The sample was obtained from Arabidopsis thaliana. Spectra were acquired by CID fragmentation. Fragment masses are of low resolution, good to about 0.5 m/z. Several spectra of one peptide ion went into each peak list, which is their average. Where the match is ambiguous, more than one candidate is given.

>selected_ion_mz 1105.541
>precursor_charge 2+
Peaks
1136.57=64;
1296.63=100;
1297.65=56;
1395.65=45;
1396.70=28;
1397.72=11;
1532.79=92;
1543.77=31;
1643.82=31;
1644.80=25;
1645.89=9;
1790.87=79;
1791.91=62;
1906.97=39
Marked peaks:
1136.57	y10
1296.63	y11
1395.65	y12
1643.82	y14
1790.87	y15
1297.65	y11 isotope
1396.70	y12 isotope
1644.80	y14 isotope
1791.91	y15 isotope
Proposed sequence: (+304.21)-DFTFVC(+57.02)PTEITAFSDR (90%)
Molecular formula: C92[13C]7H148N23[15N]O31S
Calculated monoisotopic mass: 2209.0668 Da
Explained intensity: 73%
Residues the ladder does not order: T3-F4, P7-R16